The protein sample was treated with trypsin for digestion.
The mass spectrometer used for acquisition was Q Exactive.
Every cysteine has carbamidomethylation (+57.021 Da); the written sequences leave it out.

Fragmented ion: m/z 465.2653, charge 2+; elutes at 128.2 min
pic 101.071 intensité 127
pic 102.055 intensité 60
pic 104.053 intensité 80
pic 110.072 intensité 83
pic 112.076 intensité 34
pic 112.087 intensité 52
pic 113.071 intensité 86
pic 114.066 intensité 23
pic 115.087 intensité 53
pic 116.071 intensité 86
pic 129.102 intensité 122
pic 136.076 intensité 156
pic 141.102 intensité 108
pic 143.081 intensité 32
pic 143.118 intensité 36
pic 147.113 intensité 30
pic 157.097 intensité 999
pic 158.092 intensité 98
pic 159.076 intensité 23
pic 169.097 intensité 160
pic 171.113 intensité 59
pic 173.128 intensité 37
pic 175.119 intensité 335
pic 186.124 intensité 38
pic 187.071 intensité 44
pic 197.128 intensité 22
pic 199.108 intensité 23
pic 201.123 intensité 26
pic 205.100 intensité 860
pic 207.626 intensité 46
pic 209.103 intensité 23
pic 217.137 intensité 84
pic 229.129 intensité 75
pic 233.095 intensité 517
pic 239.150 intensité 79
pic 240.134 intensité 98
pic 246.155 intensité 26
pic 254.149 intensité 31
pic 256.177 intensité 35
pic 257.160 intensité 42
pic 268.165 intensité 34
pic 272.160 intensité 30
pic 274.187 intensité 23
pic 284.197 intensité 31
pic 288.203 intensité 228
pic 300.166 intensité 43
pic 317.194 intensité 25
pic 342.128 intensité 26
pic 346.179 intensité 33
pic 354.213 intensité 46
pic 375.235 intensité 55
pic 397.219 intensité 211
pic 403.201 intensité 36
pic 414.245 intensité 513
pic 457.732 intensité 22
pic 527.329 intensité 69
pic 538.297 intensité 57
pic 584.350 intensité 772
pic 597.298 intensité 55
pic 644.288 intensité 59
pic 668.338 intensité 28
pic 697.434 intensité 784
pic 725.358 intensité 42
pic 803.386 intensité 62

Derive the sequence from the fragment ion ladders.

The precursor ion at m/z 465.2653 carries charge 2+, so its neutral mass is 928.516 Da.

y ladder (C-terminus first), start = water + proton (19.018):
y1 175.119: +156.101 = R
y2 246.155: +71.036 = A
y3 317.194: +71.039 = A
y4 414.245: +97.051 = P
y5 527.329: +113.084 = L/I
y6 584.350: +57.021 = G
y7 697.434: +113.084 = L/I
From the final y ion to the whole peptide (MH+): 232.09 = a gap that fits M + T (order open)

b series, read from the N-terminus, beginning at a proton (1.007):
b2 233.095: +232.088 = a gap that fits M + T (order open)
b3 346.179: +113.084 = L/I
b4 403.201: +57.022 = G

From these steps alone: [gap 232.088]LGLPAAR. L is written for L/I.

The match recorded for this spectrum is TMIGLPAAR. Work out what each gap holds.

Gap 232.088 -> TM (232.088)
The whole peptide comes to 928.516 Da, against 928.516 measured.

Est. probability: 99%
Annotated peaks: imm. M at 104.053; imm. R-NH3 at 112.087; int AA-CO at 115.087; int PA-CO at 141.102; int AA at 143.081; int IG-CO at 143.118; y1-NH3+ at 158.092; int PA at 169.097; int IG at 171.113; y1+ at 175.119; a2+ at 205.100; y4++ at 207.626; y2-NH3+ at 229.129; b2+ at 233.095; int PAA at 240.134; y2+ at 246.155; int GLP at 268.165; int IGL at 284.197; y3-NH3+ at 300.166; y3+ at 317.194; b3+ at 346.179; y4-NH3+ at 397.219; b4+ at 403.201; y4+ at 414.245; y5+ at 527.329; y6+ at 584.350; y7+ at 697.434
Looks chimeric with: VRPEDAGEYTVR, charge 3, m/z 464.57; its peaks: b2+ at 256.177; y2+ at 274.187; y3+ at 375.235; y4+ at 538.297; b5+ at 597.298; b6+ at 668.338; b7+ at 725.358